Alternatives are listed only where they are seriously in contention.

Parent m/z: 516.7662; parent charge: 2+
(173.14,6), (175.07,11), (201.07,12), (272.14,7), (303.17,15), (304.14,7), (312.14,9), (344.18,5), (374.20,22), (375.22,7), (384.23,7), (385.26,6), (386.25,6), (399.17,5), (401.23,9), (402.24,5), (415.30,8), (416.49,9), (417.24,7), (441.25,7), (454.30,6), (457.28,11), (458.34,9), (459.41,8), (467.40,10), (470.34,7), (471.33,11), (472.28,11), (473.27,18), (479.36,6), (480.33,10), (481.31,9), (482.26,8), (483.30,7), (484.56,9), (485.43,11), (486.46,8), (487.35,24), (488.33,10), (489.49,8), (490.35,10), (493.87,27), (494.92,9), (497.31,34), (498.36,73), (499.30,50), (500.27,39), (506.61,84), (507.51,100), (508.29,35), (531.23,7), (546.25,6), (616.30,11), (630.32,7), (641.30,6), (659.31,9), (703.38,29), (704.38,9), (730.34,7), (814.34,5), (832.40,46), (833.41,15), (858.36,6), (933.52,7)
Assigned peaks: y1 175.07 | y2 303.17 | y3 374.20 | y4 487.35 | y5 616.30 | y6 703.38 | y7 832.40 | y8 933.52 | y8(2+) 467.40 | b2 201.07 | b5 546.25 | b6 659.31 | b7 730.34 | b8 858.36 | y4-NH3 470.34 | y7-H2O 814.34 | b3-H2O 312.14 | b4-H2O 399.17 | b6-H2O 641.30 | a2 173.14 | parent-H2O(2+) 507.51 | y3 iso1 375.22 | y4 iso1 488.33 | y6 iso1 704.38 | y7 iso1 833.41
Top candidate: VTESELAQR, high
Modifications: none
Molecular formula: C42H73N13O17
Theoretical neutral mass: 1031.5247 Da
Error: -6.7 ppm
Backbone bonds with an ion: 8 of 8
Neutral mass: 1031.518 Da
Residues whose order the peaks leave open: none

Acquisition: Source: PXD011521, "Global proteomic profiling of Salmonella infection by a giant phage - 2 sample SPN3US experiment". Digestion: trypsin. The experiment used LTQ Orbitrap Velos as its mass spectrometer. Fragments were measured at unit resolution, so match them within 0.5 m/z.